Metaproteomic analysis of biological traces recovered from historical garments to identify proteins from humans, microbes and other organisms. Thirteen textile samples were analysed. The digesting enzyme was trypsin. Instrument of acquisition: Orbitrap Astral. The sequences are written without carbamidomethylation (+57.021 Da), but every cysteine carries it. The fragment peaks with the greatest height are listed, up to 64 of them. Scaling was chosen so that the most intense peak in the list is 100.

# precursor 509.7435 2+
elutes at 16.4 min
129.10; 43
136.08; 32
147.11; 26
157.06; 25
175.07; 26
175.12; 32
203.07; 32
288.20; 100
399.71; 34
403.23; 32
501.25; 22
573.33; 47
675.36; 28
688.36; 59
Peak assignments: y1 +R = 175.12; y2 +I = 288.20; y3 +D = 403.23; y5 +GI = 573.33; y6 +D = 688.36; b2 +SD = 203.07; y7-H2O++ = 399.71; a2 = 175.07
Sequence: SDQDGIDIR
Estimated confidence: very high
Modified residues: none
Monoisotopic mass: 1017.4727 Da
Error: -0.3 ppm
Explained intensity: 67%
Bond coverage: 6 of 8
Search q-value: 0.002
Measured neutral mass: 1017.472 Da